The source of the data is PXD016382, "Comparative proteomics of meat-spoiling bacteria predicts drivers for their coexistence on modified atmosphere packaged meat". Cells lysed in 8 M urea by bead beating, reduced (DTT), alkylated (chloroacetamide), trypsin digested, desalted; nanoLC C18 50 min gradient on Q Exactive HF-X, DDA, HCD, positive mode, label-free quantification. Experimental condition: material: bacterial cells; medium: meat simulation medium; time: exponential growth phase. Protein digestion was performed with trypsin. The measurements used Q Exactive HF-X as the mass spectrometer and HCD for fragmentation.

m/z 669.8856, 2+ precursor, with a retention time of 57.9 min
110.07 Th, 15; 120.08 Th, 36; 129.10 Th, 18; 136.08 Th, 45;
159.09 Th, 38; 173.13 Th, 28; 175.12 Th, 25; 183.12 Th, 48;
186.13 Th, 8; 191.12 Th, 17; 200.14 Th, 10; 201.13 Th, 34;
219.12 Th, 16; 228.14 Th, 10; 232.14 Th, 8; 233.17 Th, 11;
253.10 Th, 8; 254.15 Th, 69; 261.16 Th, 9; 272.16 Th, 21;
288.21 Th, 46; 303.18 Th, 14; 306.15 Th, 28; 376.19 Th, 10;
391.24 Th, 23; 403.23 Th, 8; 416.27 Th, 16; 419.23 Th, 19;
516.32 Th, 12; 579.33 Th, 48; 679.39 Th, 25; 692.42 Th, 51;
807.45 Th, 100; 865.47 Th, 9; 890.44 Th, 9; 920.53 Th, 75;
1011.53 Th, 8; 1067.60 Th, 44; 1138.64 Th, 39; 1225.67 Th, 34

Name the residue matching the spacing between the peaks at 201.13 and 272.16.
The residue mass of alanine (A) is 71.04, which matches the gap of 71.03.

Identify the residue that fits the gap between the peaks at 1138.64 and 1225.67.
It works out to 87.03, which fits serine (S) (residue mass 87.03).

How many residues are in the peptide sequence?
It has 11 residues.

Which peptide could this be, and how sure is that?
ISAFLDIYIQR
Certainty: very high, 99%

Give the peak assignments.
mz,ion
175.12,y1
303.18,y2
416.27,y3
579.33,y4
692.42,y5
807.45,y6
920.53,y7
1067.60,y8
1138.64,y9
1225.67,y10
201.13,b2
272.16,b3
419.23,b4
183.12,b2-H2O
254.15,b3-H2O
173.13,a2
391.24,a4
191.12,AF-CO internal
219.12,AF internal
233.17,FL-CO internal
261.16,FL internal
306.15,SAF internal
376.19,FLD internal
120.08,Imm-F
136.08,Imm-Y

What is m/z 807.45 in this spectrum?
The peak at m/z 807.45 is y6: the last 6 residues (DIYIQR), charge 1+.

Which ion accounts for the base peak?
What appears at m/z 807.45 is y6, namely the last 6 residues (DIYIQR), charge 1+.

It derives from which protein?
Formate acetyltransferase (pflB, A0AAW8RFT6, Carnobacterium divergens), residues 268 to 278 (other genes whose proteins hold it: 1).

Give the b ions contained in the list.
b2, b3 and b4.